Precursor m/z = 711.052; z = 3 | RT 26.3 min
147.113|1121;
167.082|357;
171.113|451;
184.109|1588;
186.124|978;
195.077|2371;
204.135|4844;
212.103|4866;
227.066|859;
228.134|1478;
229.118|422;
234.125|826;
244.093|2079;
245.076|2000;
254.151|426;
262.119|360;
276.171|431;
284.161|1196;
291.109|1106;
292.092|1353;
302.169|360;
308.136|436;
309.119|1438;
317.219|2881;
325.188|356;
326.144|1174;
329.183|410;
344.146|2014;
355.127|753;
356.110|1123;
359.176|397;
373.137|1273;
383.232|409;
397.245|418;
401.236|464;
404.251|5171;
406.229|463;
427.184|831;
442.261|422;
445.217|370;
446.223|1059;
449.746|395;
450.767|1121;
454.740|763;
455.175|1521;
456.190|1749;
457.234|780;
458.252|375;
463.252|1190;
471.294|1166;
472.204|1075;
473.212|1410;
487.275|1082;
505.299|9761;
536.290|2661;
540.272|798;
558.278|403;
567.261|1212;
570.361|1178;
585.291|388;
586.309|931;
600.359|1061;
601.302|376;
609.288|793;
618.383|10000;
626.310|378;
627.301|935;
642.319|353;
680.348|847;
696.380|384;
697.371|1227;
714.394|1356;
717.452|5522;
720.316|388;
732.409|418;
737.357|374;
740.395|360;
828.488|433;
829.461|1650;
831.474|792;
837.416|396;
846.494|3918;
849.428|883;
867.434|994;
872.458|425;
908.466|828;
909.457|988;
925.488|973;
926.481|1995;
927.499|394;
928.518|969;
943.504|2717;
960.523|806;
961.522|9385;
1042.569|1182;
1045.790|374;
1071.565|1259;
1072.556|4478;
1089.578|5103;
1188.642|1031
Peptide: NPNFKLGTAVQDEVITSLGK
Match confidence: firm, 99%
Close rivals: -
PTMs: none
Share of listed intensity explained: 78%
Backbone bonds with an ion: 16 of 19
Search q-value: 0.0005
Interpreted peaks:
ion	m/z
y1	147.113
LG internal	171.113
a2	184.109
y2-H2O	186.124
b2-NH3	195.077
y2	204.135
b2	212.103
DE-H2O internal	227.066
VQ internal	228.134
EV internal	229.118
NF-CO internal	234.125
QD internal	244.093
DE internal	245.076
NF internal	262.119
FK internal	276.171
ITS-H2O internal	284.161
ITS internal	302.169
b3-H2O	308.136
b3-NH3	309.119
y3	317.219
b3	326.144
GTAV internal	329.183
DEV internal	344.146
QDE-H2O internal	355.127
QDE internal	373.137
VITS internal	401.236
y4	404.251
a4	445.217
b4-NH3	456.190
b9-H2O²⁺	463.252
VQDE internal	472.204
b4	473.212
y5	505.299
y10-H2O²⁺	536.290
y11-NH3²⁺	586.309
y6	618.383
b6-H2O	696.380
b6-NH3	697.371
b6	714.394
y7	717.452
y8-H2O	828.488
y8-NH3	829.461
y8	846.494
b8	872.458
b9-H2O	925.488
b9-NH3	926.481
b9	943.504
y18²⁺	960.523
y9	961.522
b10	1042.569
y10-H2O	1071.565
y10-NH3	1072.556
y10	1089.578
y11	1188.642

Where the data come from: The digestion used trypsin. Fragment spectra were generated by HCD and measured on Q Exactive HF.